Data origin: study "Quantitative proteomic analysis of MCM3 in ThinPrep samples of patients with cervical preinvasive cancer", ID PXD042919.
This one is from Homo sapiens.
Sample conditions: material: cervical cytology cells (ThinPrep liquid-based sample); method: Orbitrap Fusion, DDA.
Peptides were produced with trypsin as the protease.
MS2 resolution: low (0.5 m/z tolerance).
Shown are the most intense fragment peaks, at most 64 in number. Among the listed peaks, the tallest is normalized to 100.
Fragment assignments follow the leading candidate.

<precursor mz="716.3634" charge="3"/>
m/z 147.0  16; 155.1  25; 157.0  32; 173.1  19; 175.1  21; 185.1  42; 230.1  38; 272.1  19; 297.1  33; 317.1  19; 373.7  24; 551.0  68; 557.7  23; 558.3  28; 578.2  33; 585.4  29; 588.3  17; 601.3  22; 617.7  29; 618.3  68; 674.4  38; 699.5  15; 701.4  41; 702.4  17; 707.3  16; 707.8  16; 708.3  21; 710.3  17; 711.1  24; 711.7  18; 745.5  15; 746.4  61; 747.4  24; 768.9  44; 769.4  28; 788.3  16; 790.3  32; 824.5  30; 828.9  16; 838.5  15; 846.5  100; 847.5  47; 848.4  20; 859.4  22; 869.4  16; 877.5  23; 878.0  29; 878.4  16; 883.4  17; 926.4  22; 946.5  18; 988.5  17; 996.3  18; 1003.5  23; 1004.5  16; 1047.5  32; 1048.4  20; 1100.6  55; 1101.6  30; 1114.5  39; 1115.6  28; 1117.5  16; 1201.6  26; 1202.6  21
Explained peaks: 147.0 y1 | 230.1 y2-H2O | 373.7 b7²⁺ | 551.0 y12²⁺ | 578.2 b5 | 601.3 b12²⁺ | 701.4 y15²⁺ | 746.4 b7 | 747.4 b7 isotope | 790.3 y8 | 877.5 b18-H2O²⁺ | 946.5 y10 | 1003.5 y11 | 1004.5 y11 isotope | 1047.5 b10 | 1048.4 b10 isotope | 1100.6 y12 | 1101.6 y12 isotope | 1201.6 b12 | 1202.6 b12 isotope
Best candidate: HFGVHPAPGFPGGVSQQAAGTK
Estimated probability: 90%
Modifications: none | Theoretical neutral mass: 2146.0708 Da | Precursor mass error: -1.1 ppm | Share of listed intensity explained: 35% | Bonds covered: 7 of 21 | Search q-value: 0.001 | Taxon: Homo sapiens | Observed mass: 2146.068 Da